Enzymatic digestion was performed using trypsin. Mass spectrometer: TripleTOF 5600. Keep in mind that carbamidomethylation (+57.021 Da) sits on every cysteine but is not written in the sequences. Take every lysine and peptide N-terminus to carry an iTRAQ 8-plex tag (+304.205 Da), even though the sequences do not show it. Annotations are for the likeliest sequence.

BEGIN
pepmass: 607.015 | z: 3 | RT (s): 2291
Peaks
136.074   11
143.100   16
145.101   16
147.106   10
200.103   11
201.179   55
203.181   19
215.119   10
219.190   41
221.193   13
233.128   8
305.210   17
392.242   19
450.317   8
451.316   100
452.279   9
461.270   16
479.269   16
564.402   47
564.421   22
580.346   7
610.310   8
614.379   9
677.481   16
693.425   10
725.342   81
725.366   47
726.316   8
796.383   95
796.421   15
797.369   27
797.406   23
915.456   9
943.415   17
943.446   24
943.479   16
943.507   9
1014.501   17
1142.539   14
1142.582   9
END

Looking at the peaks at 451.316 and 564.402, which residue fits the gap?
The difference is 113.086, which corresponds to leucine or isoleucine (L/I), residue mass 113.084.

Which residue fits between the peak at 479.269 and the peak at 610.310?
The spacing comes out at 131.041. That corresponds to methionine (M), residue mass 131.040.

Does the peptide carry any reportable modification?
None.

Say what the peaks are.
451.316 is y1 +K, 564.402 is y2 +L, 677.481 is y3 +I, 392.242 is b1 +S, 479.269 is b2 +S, 610.310 is b3 +M, 725.342 is b4 +D, 796.383 is b5 +A, 943.446 is b6 +F, 1142.539 is b8 +AQ, 461.270 is b2-18, 915.456 is a6, 200.103 is int AQ, 305.210 is cleaved tag

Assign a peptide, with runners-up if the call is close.
SSMDAFAQILK
Posterior probability: 99%
Close rivals: none close